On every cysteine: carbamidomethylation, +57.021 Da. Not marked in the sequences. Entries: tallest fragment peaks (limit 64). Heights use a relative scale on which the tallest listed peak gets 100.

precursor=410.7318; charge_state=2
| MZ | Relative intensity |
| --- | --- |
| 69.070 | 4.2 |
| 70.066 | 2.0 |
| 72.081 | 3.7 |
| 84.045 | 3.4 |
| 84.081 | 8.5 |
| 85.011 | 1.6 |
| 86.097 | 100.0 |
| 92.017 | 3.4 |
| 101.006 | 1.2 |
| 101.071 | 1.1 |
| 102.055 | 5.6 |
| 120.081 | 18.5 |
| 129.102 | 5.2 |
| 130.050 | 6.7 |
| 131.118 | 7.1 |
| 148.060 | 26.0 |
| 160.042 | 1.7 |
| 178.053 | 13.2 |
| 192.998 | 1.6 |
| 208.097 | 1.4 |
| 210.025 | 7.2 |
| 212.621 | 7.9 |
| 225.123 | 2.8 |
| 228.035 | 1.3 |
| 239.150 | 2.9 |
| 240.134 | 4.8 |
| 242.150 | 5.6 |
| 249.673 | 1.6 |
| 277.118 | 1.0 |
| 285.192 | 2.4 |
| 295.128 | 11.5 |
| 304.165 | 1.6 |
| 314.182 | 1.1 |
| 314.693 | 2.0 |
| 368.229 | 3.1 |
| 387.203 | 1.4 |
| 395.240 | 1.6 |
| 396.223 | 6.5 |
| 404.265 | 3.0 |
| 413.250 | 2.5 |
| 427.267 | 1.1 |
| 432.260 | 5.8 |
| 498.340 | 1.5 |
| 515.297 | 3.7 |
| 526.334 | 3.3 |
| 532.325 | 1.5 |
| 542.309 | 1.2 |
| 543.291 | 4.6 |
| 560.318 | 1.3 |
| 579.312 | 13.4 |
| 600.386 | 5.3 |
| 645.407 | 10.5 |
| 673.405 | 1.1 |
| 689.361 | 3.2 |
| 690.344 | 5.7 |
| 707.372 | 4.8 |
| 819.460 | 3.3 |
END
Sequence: IQKGVFE [99%]
Formula: C38H61N9O11
Mass error: -0.0 ppm
Share of listed intensity explained: 70%
Bond coverage: 5 of 6
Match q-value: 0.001
Protein: Stress-70 protein, mitochondrial (HSPA9, P38646)
Protein positions: 257-263
Protein's organism: Homo sapiens
Residues the ladder does not order: K3-G4
Marked peaks:
* 72.08 = imm(V)
* 84.05 = imm(E-H2O)
* 84.08 = imm(K-NH3)
* 86.10 = imm(L/I)
* 101.07 = imm(Q)
* 102.06 = imm(E)
* 120.08 = imm(F)
* 130.05 = y1-H2O
* 148.06 = y1
* 225.12 = b2-NH3
* 242.15 = b2
* 277.12 = y2-H2O
* 285.19 = int(KGV)
* 295.13 = y2
* 304.17 = int(GVF)
* 314.18 = int(QKG)
* 413.25 = int(QKGV)
* 427.27 = b4
* 432.26 = int(KGVF)
* 498.34 = a5
* 526.33 = b5
* 579.31 = y5
* 645.41 = a6
* 673.41 = b6
* 689.36 = y6-H2O
* 690.34 = y6-NH3
* 707.37 = y6

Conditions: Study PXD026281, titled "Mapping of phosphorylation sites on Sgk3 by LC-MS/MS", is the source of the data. organism=Homo sapiens. Sample conditions: strain: Sf9 insect cells (expression host); material: purified recombinant Sgk3 protein; extract: GluC digest. The proteins underwent Glu-C digestion. For these measurements the instrument was Q Exactive. These are deconvoluted peaks, so an ion of higher charge, the precursor included, can appear at its 1+ m/z.